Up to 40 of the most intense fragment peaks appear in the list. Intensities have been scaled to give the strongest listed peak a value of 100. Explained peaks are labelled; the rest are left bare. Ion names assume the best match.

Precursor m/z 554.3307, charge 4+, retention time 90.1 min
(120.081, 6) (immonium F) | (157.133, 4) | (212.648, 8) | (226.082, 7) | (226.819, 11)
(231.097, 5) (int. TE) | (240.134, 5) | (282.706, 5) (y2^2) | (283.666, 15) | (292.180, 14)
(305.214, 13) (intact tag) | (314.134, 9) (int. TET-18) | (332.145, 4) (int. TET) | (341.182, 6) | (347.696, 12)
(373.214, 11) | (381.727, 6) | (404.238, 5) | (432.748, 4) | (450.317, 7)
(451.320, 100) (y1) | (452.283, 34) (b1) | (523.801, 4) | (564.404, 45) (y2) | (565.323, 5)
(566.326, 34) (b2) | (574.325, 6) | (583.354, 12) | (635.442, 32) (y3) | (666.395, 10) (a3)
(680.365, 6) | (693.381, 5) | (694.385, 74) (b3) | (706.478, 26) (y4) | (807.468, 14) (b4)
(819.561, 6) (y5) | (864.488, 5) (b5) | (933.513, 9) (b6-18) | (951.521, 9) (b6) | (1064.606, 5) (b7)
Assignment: [TMTpro]-FNQIGSLTETLAAIK[TMTpro] (confidence 0.99)
Formula: C88[13C]14H170N20[15N]4O29 | Error: +0.9 ppm | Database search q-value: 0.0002 | Precursor neutral mass: 2213.294 Da

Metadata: Cleaved with trypsin. The instrument was Orbitrap Fusion Lumos.